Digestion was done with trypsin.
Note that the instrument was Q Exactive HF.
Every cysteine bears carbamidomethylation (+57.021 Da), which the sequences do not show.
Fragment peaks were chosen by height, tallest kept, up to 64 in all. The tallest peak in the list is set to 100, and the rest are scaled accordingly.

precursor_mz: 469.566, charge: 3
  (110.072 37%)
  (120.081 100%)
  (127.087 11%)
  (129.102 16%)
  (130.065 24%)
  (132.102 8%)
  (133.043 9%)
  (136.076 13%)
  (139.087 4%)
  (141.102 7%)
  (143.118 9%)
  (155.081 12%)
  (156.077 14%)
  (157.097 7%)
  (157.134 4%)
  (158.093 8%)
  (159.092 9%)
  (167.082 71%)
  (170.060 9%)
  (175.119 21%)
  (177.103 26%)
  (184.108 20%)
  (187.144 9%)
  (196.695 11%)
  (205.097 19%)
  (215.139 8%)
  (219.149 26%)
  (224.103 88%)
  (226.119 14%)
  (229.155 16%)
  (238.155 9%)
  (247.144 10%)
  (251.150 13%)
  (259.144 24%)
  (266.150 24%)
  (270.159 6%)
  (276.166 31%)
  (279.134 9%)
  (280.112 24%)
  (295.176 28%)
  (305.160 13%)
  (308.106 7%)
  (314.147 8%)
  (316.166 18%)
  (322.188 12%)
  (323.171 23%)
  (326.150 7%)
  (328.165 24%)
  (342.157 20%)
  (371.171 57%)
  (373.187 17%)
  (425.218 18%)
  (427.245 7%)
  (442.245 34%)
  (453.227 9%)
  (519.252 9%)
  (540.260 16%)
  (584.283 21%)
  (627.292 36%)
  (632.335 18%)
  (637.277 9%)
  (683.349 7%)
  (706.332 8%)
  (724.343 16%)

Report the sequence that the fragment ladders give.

Neutral precursor mass: 1405.676 Da, from m/z 469.566 at charge 3+.

For the y series, read from the C-terminus and start from water plus a proton (19.018):
y1 175.119: +156.101 = R
y2 322.188: +147.069 = F
y3 453.227: +131.039 = M
y4 540.260: +87.033 = S
y5 627.292: +87.032 = S
y6 724.343: +97.051 = P
Remainder from the last y ion to MH+: 682.34 = a gap that this step does not resolve

b series, N-terminal residue first, counted from a proton (1.007):
b2 205.097: +204.090 = a gap (could be F + G, in either order)
b3 342.157: +137.060 = H
b5 584.283: +242.126 = a gap (could be E + L/I, or K + N, in either order)
b6 683.349: +99.066 = V

Combined: [gap 204.090]H[gap 242.126]VPSSMFR. These steps give only the mass of each gap.

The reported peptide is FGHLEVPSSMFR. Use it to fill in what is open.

204.090 Da is FG, whose residues add up to 204.090.
242.126 Da is LE, whose residues add up to 242.127.
Its calculated mass is 1405.681 Da, and the precursor gives 1405.676.

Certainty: 99%
Peak annotations:
110.072  H immonium
120.081  F immonium
158.093  y(1)-NH3
175.119  y(1)
177.103  a(2)
205.097  b(2)
305.160  y(2)-NH3
314.147  y(5)++
322.188  y(2)
342.157  b(3)
425.218  b(8)-H2O++
453.227  y(3)
540.260  y(4)
584.283  b(5)
627.292  y(5)
683.349  b(6)
706.332  y(6)-H2O
724.343  y(6)